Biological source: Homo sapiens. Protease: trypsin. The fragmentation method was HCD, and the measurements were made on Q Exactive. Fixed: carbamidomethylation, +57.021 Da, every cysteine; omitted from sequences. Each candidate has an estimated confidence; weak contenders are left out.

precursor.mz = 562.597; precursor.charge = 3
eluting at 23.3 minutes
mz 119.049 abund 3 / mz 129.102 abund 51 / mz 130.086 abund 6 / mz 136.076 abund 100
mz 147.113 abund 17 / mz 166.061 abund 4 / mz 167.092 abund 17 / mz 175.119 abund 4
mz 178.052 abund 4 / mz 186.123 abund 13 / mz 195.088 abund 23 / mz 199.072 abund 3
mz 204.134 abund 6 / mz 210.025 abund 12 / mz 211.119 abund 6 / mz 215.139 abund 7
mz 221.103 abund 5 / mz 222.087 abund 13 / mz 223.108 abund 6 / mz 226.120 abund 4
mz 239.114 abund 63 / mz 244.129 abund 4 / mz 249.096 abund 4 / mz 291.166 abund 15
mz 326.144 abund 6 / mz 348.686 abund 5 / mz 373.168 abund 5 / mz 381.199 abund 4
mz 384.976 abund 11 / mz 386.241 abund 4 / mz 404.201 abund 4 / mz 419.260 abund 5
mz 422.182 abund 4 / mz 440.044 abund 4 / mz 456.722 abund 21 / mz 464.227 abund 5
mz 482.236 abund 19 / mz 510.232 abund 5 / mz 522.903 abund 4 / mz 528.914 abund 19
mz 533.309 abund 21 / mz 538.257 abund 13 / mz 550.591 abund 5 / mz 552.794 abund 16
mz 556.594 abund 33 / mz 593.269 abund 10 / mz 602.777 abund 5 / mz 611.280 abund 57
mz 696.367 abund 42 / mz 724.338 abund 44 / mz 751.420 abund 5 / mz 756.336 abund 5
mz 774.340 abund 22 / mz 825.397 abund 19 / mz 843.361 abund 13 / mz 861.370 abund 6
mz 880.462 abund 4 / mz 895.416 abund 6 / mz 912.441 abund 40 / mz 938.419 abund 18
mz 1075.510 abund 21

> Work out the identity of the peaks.
147.113 [y_1 +K], 204.134 [y_2 +G], 291.166 [y_3 +S], 419.260 [y_4 +K], 533.309 [y_5 +N], 696.367 [y_6 +Y], 348.686 [y_6²⁺], 912.441 [y_8 +SE], 456.722 [y_8²⁺], 1075.510 [y_9 +Y], 538.257 [y_9²⁺], 602.777 [y_10²⁺ +E], 724.338 [y_13²⁺ +SGV], 528.914 [y_14³⁺ +H], 239.114 [b_2 +TH], 326.144 [b_3 +S], 482.236 [b_5 +GV], 611.280 [b_6 +E], 774.340 [b_7 +Y], 861.370 [b_8 +S], 129.102 [y_1-H2O], 130.086 [y_1-NH3], 186.123 [y_2-H2O], 404.201 [y_7-H2O²⁺], 895.416 [y_8-NH3], 221.103 [b_2-H2O], 464.227 [b_5-H2O], 593.269 [b_6-H2O], 756.336 [b_7-H2O], 843.361 [b_8-H2O], 422.182 [b_8-H2O²⁺], 211.119 [a_2], 556.594 [precursor-H2O³⁺], 226.120 [SGV-H2O internal], 244.129 [SGV internal], 373.168 [SGVE internal], 136.076 [imm(Y)]

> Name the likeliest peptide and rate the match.
THSGVEYSEYNKSGK [confident, 99%]